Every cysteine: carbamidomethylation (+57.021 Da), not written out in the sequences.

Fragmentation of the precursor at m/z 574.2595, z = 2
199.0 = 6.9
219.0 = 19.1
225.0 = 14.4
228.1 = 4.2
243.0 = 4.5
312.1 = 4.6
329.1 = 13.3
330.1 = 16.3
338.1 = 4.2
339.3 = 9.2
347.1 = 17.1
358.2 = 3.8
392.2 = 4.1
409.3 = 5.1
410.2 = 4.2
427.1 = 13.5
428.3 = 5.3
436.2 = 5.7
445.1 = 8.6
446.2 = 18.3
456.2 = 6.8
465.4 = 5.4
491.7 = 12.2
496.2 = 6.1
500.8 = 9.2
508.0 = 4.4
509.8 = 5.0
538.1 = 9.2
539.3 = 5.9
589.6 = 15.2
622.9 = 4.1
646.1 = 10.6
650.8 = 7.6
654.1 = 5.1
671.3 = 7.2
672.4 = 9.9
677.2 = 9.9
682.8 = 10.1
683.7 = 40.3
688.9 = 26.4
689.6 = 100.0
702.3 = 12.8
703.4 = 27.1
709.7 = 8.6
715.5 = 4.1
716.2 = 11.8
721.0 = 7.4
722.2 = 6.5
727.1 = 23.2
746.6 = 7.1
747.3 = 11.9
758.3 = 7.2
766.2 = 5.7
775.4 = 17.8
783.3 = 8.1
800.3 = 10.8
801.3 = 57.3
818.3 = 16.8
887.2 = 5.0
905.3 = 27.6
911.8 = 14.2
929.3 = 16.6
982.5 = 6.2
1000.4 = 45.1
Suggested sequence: (ac)-SLSDEQVQAE (near certain)
Formula: C46H74N12O22; Monoisotopic mass: 1146.5041 Da; Precursor error: +0.3 ppm; Explained intensity: 40%; Cleavages seen: 7 of 9; Source protein: V-type proton ATPase subunit E (vma4, O13687)
Peaks accounted for:
y2 219.0
b2-H2O 225.0
b2 243.0
b3-H2O 312.1
y3-H2O 329.1
b3 330.1
y3 347.1
b4-H2O 427.1
b4-H2O isotope 428.3
b4 445.1
y4 446.2
b6 702.3
b7-H2O 783.3
y7-H2O 800.3
b7 801.3
y7 818.3
y8-H2O 887.2
y8 905.3
b8 929.3
b9-H2O 982.5
b9 1000.4

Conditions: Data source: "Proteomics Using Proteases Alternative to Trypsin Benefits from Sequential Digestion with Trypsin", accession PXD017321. The material is from Schizosaccharomyces pombe OY26. Conditions of this sample: strain: oy26; material: whole cell lysate; extract: in-gel digest with GluC. Digestion of the proteins employed Glu-C. The instrument was LTQ Orbitrap Elite, and the fragmentation method was CID. Fragments were measured at unit resolution, so match them within 0.5 m/z.